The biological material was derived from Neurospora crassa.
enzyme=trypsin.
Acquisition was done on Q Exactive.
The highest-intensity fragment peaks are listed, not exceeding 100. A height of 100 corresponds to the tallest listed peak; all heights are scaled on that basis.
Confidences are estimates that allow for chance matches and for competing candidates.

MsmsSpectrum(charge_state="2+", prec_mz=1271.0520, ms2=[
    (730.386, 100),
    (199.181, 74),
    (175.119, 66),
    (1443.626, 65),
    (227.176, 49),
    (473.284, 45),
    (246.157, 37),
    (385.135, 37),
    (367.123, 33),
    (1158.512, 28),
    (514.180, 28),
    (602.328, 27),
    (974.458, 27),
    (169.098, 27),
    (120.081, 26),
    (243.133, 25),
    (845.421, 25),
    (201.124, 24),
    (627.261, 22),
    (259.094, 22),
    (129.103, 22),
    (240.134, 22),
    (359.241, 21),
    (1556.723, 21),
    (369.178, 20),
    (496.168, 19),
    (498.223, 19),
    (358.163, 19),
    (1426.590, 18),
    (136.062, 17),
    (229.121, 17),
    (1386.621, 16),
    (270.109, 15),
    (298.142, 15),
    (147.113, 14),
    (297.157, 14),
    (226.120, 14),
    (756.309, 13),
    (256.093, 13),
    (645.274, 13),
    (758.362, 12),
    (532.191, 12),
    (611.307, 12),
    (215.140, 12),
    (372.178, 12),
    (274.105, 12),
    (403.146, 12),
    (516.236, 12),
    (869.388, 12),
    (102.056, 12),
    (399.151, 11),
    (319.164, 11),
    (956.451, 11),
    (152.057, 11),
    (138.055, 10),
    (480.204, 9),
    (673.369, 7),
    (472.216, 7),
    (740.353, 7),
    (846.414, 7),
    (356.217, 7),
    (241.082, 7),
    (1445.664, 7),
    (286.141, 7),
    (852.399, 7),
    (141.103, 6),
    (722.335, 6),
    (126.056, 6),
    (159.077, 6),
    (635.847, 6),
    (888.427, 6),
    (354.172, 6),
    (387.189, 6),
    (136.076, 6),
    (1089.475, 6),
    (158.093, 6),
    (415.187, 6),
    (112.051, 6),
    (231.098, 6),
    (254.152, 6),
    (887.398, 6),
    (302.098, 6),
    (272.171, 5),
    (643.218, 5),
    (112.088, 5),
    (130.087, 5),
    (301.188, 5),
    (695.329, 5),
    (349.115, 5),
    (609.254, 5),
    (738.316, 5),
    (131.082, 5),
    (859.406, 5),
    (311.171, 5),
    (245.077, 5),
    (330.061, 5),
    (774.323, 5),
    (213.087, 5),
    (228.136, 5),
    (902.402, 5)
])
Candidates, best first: {"ILEDGTEELGDLS[+79.9663]DEDGAENLAR": "99%"}
Formula: C100H162N27O48P; Monoisotopic mass: 2540.0803 Da; Precursor mass error: +3.6 ppm; Backbone bonds with an ion: 14 of 22; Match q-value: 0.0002; Observed mass: 2540.089 Da; Order not fixed by the main ion series: D4-E7, L9-S13
Labelled peaks: 102.056 immonium E; 112.088 immonium R-17; 131.082 internal-GT-28; 158.093 y(1)-17; 159.077 internal-GT; 175.119 y(1); 199.181 a(2); 201.124 internal-DL-28; 213.087 internal-TE-18; 215.140 internal-LE-28; 227.176 b(2); 228.136 internal-NL; 229.121 internal-DL; 231.098 internal-TE; 241.082 internal-EE-18; 243.133 internal-LE; 245.077 internal-ED; 246.157 y(2); 256.093 internal-DGT-18; 259.094 internal-EE; 274.105 internal-DGT; 286.141 internal-LGD; 302.098 internal-EDG; 356.217 b(3); 358.163 internal-LED; 359.241 y(3); 372.178 internal-EEL; 403.146 internal-EDGT; 473.284 y(4); 602.328 y(5); 611.307 b(6)-18; 673.369 y(6); 730.386 y(7); 740.353 b(7)-18; 758.362 b(7); 845.421 y(8); 859.406 a(8); 869.388 b(8)-18; 887.398 b(8); 956.451 y(9)-18; 974.458 y(9); 1089.475 y(10); 1158.512 y(11)-98; 1386.621 y(13)-98; 1443.626 y(14)-98; 1556.723 y(15)-98